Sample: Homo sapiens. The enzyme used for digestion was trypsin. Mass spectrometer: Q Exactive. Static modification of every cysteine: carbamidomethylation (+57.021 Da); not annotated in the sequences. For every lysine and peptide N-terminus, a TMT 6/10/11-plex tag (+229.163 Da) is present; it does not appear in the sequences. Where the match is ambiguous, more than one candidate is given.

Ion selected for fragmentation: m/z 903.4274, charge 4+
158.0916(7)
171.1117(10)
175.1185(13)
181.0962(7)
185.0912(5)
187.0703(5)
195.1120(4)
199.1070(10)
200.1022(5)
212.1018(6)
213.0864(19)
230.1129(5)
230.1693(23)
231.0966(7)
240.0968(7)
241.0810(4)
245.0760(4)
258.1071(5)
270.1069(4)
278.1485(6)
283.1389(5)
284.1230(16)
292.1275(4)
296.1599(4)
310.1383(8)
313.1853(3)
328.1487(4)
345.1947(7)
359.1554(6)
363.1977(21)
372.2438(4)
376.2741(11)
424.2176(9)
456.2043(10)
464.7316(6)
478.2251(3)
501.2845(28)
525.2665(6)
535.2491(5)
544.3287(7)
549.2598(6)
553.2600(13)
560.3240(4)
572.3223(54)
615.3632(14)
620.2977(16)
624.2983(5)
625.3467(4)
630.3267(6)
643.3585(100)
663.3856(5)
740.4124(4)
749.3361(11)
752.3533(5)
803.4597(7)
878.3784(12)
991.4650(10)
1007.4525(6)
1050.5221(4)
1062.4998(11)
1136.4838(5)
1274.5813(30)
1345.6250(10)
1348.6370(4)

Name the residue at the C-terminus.
R = arginine.

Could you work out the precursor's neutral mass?
The value is 3609.680 Da, the product of (m/z − 1.00728) and 4.

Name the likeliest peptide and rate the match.
AAEAAPPTQEAQGETEPTEQAPDALEQ[+0.9840]AADTSR
Confidence: 99%

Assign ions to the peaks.
643.36,b5+
572.32,b4+
1274.58,y12+
501.28,b3+
230.17,whole tag
363.20,y3+
213.09,PD internal
620.30,y6+
284.12,APD internal
615.36,a5+
175.12,y1+
553.26,PPTQE internal
878.38,y8+
1062.50,y10+
749.34,y7+
199.11,PT internal
1345.63,y13+
456.20,PTQE internal
171.11,PT-CO internal
991.47,y9+
424.22,PPTQ internal
310.14,TEP-H2O internal
181.10,PT-H2O internal
231.10,ET internal
544.33,a4+
158.09,y1-NH3+
240.10,QE-H2O internal
359.16,TQE internal
549.26,y5+
1007.45,y19-NH3++
278.15,PPT-H2O internal
212.10,TQ-H2O internal
230.11,TQ internal
258.11,QE internal
200.10,AQ internal
185.09,PD-CO internal
187.07,GE internal
624.30,PPTQEA internal
740.41,b6+
372.24,b2+
296.16,PPT internal
195.11,PP internal
625.35,b5-H2O+
328.15,TEP internal
478.23,y4+

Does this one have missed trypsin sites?
No, none.

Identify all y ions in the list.
y1, y3, y4, y5, y6, y7, y8, y9, y10, y12 and y13.